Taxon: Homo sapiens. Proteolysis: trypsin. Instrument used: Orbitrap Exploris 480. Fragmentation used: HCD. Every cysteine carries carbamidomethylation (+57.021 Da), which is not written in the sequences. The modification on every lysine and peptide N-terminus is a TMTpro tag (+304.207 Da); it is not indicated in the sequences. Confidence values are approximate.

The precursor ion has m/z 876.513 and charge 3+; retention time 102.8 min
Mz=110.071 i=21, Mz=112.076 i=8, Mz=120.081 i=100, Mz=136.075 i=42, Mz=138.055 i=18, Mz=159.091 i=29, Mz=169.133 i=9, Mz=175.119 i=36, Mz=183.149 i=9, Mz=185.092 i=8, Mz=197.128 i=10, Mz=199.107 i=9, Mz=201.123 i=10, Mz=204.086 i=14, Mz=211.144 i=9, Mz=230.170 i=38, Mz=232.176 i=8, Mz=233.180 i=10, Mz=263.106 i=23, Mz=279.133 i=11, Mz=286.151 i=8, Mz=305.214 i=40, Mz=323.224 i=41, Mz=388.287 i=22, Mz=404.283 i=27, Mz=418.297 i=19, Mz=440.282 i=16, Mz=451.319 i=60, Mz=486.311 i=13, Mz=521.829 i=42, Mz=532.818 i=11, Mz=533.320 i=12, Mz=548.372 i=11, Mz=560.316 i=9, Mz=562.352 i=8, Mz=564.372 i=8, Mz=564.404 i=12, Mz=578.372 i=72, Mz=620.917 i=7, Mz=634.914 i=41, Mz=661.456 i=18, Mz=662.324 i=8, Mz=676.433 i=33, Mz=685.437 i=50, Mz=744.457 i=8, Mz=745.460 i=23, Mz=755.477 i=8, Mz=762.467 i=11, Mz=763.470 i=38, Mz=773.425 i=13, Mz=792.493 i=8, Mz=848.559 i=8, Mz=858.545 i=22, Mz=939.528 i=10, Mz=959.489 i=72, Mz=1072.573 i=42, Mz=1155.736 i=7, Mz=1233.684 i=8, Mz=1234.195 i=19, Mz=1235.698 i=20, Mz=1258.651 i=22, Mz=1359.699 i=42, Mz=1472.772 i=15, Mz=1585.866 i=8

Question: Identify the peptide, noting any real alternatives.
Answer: SKFALITWIGENVSGLQR (prob. 99%)

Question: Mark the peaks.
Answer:
- 175.119: y1
- 560.316: y5
- 773.425: y7
- 959.489: y9
- 1072.573: y10
- 1258.651: y11
- 1359.699: y12
- 1472.772: y13
- 1585.866: y14
- 486.311: b3²⁺
- 521.829: b4²⁺
- 1155.736: b5
- 578.372: b5²⁺
- 634.914: b6²⁺
- 685.437: b7²⁺
- 286.151: y2-NH3
- 676.433: b7-H2O²⁺
- 120.081: Imm-F
- 159.091: Imm-W
- 305.214: cleaved tag

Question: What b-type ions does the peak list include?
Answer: b3, b4, b5, b6 and b7.

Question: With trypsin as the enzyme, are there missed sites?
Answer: The sequence shows 1: after K2.

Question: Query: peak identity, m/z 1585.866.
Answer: At m/z 1585.866 the ion is y14, which denotes the last 14 residues (LITWIGENVSGLQR), charge 1+.

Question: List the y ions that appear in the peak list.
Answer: y1, y5, y7, y9, y10, y11, y12, y13 and y14.